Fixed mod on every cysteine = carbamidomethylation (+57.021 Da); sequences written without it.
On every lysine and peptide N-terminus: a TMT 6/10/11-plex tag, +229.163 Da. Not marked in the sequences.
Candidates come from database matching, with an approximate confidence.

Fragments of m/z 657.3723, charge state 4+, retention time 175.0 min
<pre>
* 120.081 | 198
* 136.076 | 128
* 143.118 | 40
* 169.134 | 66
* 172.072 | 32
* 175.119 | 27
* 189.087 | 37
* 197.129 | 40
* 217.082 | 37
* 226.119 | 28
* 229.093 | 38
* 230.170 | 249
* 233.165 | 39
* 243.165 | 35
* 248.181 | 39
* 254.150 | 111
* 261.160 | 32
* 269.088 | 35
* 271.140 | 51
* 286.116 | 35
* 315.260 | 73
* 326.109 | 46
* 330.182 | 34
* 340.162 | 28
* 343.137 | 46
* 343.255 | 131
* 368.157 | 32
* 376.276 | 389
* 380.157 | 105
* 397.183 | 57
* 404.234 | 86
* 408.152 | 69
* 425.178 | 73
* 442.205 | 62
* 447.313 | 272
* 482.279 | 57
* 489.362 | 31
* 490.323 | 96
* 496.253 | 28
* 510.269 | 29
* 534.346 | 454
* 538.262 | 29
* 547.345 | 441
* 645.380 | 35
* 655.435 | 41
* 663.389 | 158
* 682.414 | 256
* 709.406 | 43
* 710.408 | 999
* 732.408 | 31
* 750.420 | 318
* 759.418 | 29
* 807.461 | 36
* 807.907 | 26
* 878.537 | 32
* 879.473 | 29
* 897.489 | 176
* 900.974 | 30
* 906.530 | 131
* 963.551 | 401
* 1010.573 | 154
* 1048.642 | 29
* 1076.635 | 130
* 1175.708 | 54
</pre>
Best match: IFGYPVGIVGNNGVLFSESAK
Assignment confidence: 0.99
PTMs: only the fixed ones | Chemical formula: C117[13C]8H194N26[15N]2O33 | Calculated monoisotopic mass: 2625.4572 Da | Precursor error: +1.1 ppm | Explained intensity: 84% | Cleavages seen: 16 of 20 | Protein: Methylcrotonoyl-CoA carboxylase beta chain, mitochondrial (MCCC2, Q9HCC0) | Protein positions: 362-382 | Protein's organism: Homo sapiens | Precursor neutral mass: 2625.460 Da | Order taken from the database: G10-V14
Fragment ions:
<pre>
* 120.081 | 198 Imm-F
* 136.076 | 128 Imm-Y
* 143.118 | 40 unknown
* 169.134 | 66 internal PV-CO
* 172.072 | 32 internal GN
* 175.119 | 27 unknown
* 189.087 | 37 internal SE-CO
* 197.129 | 40 internal PV
* 217.082 | 37 internal SE
* 226.119 | 28 unknown
* 229.093 | 38 internal NN
* 230.170 | 249 tag ion
* 233.165 | 39 internal LF-CO
* 243.165 | 35 unknown
* 248.181 | 39 unknown
* 254.150 | 111 internal PVG
* 261.160 | 32 internal LF
* 269.088 | 35 unknown
* 271.140 | 51 internal VGN
* 286.116 | 35 internal GNN
* 315.260 | 73 a1
* 326.109 | 46 unknown
* 330.182 | 34 unknown
* 340.162 | 28 unknown
* 343.137 | 46 internal GNNG
* 343.255 | 131 b1
* 368.157 | 32 unknown
* 376.276 | 389 y1
* 380.157 | 105 unknown
* 397.183 | 57 unknown
* 404.234 | 86 unknown
* 408.152 | 69 unknown
* 425.178 | 73 unknown
* 442.205 | 62 unknown
* 447.313 | 272 y2
* 482.279 | 57 unknown
* 489.362 | 31 unknown
* 490.323 | 96 b2
* 496.253 | 28 unknown
* 510.269 | 29 unknown
* 534.346 | 454 y3
* 538.262 | 29 unknown
* 547.345 | 441 b3
* 645.380 | 35 y4-H2O
* 655.435 | 41 unknown
* 663.389 | 158 y4
* 682.414 | 256 a4
* 709.406 | 43 unknown
* 710.408 | 999 b4
* 732.408 | 31 y5-H2O
* 750.420 | 318 y5
* 759.418 | 29 unknown
* 807.461 | 36 b5
* 807.907 | 26 unknown
* 878.537 | 32 a6
* 879.473 | 29 y6-H2O
* 897.489 | 176 y6
* 900.974 | 30 unknown
* 906.530 | 131 b6
* 963.551 | 401 b7
* 1010.573 | 154 y7
* 1048.642 | 29 a8
* 1076.635 | 130 b8
* 1175.708 | 54 b9
</pre>

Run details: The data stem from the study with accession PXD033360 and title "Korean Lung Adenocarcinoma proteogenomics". Species of origin: Homo sapiens. Sample conditions: material: lung tissue; clinical group: never-smoker lung adenocarcinoma without EGFR or ALK alteration; extract: tryptic peptides, high-pH reversed-phase fraction, global proteome; fraction: 2. Proteins were subjected to digestion with trypsin. Mass spectrometer: Q Exactive. Fragmentation method: HCD.